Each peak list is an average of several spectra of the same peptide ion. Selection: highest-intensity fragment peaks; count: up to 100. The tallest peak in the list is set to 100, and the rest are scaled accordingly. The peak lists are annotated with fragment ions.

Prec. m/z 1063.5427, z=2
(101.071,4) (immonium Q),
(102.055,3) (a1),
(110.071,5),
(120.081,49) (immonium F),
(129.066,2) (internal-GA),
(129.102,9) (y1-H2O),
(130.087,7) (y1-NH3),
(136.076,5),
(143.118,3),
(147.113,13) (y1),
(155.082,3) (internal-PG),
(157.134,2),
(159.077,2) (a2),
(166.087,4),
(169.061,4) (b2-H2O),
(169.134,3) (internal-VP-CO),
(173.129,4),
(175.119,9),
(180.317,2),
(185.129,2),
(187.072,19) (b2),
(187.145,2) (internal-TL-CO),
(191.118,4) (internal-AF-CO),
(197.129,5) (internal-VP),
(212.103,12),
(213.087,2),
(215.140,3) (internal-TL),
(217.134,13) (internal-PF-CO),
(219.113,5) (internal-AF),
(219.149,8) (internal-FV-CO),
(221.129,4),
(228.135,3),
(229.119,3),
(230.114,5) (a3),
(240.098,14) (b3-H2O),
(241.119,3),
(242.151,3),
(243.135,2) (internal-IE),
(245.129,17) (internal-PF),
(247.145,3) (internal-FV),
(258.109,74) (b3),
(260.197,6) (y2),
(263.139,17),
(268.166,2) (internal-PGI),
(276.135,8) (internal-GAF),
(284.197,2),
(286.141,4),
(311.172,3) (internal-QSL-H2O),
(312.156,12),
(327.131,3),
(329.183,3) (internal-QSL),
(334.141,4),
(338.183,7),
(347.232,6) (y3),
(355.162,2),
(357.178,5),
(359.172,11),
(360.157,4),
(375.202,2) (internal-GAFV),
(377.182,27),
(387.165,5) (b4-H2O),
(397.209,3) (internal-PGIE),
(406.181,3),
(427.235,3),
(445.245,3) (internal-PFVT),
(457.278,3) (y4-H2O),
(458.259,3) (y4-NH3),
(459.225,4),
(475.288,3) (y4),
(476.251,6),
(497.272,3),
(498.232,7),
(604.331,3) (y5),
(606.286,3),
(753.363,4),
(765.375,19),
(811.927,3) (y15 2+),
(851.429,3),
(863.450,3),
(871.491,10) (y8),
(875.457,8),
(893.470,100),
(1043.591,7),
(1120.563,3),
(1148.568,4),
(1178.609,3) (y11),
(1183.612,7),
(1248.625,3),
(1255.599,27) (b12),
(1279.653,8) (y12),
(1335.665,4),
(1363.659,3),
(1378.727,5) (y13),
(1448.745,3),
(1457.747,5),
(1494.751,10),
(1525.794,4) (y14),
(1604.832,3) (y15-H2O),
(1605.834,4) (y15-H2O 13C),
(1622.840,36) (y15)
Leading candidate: EGAFVPFVTLGDPGIEQSLK, carrying a sodium ion in place of a proton (+21.982 Da) at an undetermined site
Certainty: 99%
Source protein: Tryptophan synthase alpha chain (trpA, P0A877)
Residues: 16-35
Protein's organism: Escherichia coli

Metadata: The sample comes from Escherichia coli. These are HCD spectra.